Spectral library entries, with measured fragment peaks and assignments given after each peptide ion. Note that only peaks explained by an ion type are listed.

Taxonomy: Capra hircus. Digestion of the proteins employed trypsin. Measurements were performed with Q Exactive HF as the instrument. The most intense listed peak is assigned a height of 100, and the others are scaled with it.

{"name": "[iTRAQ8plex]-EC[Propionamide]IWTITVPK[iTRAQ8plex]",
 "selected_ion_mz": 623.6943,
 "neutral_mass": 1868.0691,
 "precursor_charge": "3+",
 "ms2": [[159.091, 56, "Imm-W"], [197.129, 10, "internal VP"], [274.687, 31, "y(2)++"], [298.177, 13, "internal TVP"], [305.209, 20, "tag ion"], [434.252, 46, "b(1)+"], [451.315, 51, "y(1)+"], [548.367, 100, "y(2)+"], [580.307, 12, "a(2)+"], [608.296, 44, "b(2)+"], [693.388, 19, "a(3)+"], [721.382, 65, "b(3)+"], [907.459, 22, "b(4)+"], [990.496, 22, "b(5)-H2O+"], [1204.631, 11, "b(7)-H2O+"]]}
How sure: 90%